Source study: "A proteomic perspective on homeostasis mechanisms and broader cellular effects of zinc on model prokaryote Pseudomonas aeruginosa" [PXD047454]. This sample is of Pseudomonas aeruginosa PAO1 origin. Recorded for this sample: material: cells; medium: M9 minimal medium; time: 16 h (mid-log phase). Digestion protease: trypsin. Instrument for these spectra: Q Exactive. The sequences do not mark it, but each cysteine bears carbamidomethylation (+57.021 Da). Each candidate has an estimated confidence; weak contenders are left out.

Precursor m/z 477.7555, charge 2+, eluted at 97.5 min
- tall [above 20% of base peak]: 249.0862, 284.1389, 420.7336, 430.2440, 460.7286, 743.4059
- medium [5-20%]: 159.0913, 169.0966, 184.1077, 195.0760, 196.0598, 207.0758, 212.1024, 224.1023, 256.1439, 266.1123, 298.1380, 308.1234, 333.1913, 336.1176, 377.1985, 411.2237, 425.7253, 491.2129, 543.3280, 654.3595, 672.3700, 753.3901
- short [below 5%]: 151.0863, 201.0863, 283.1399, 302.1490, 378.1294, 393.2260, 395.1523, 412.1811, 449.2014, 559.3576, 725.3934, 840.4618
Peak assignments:
- immonium W, 159.09
- int PA, 169.10
- a2, 184.11
- b2-NH3, 195.08
- int AE, 201.09
- b2, 212.10
- int PW-CO, 256.14
- b3-NH3, 266.11
- b3, 283.14
- int PW, 284.14
- int PAE, 298.14
- y2, 333.19
- b4-NH3, 395.15
- int PAEL, 411.22
- b4, 412.18
- y7++, 420.73
- y3, 430.24
- y4, 543.33
- y5-H2O, 654.36
- y5, 672.37
- y6-H2O, 725.39
- y6, 743.41
- y7, 840.46
Best candidate: NPAELPWK
ID confidence: secure
Competing matches: none
Chemical formula: C45H67N11O12
Intensity explained: 70%
Protein match: Glyceraldehyde-3-phosphate dehydrogenase (gap, P27726)
Protein's organism: Pseudomonas aeruginosa
Measured neutral mass: 953.496 Da
Order not shown by the fragments: W7-K8